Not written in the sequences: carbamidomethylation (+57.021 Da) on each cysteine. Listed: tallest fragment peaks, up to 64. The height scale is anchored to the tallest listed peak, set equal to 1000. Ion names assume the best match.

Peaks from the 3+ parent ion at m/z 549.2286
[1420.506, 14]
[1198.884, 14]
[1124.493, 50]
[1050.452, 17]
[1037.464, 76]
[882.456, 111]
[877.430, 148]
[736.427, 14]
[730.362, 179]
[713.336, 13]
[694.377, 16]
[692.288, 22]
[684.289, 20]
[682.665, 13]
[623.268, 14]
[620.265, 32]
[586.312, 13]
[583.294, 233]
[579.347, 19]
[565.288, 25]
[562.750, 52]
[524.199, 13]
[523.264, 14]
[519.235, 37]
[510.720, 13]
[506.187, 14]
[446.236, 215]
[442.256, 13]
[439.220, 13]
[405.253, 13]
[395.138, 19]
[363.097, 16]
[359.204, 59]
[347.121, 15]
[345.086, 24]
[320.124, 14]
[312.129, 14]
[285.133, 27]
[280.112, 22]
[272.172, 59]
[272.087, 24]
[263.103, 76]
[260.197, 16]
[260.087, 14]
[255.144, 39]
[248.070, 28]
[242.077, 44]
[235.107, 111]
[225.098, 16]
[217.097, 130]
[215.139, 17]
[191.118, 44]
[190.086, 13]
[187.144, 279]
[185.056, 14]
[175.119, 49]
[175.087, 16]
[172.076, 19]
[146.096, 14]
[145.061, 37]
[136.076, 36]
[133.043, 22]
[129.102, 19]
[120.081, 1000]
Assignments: 120.081: imm. F, 583.294: y5, 446.236: y4, 730.362: y6, 877.430: y7, 235.107: a2, 263.103: b2, 1037.464: y8, 272.172: y2, 359.204: y3, 562.750: y9++, 1124.493: y9, 175.119: y1, 242.077: DGS-H2O internal, 255.144: y2-NH3, 145.061: GS internal, 519.235: y8++, 620.265: y10++, 248.070: SC internal, 285.133: FH internal, 565.288: y5-H2O, 345.086: DSC-H2O internal, 133.043: imm. C(cam), 692.288: y12++, 395.138: SCF internal, 225.098: HS internal, 363.097: DSC internal, 347.121: GSDS internal, 260.087: DGS internal, 312.129: HSS internal, 320.124: b3, 713.336: y6-NH3, 439.220: y7++, 510.720: y8-NH3++
Best hit: FDGSDSCFFHSSPR
ID confidence: 0.99
Modified residues: only the fixed ones; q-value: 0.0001; Precursor neutral mass: 1644.664 Da

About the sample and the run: Species of origin: Sparus aurata. Sample details: material: liver; trial: net handling; time: 45 days. Cleavage enzyme: trypsin. The spectra were recorded on Q Exactive.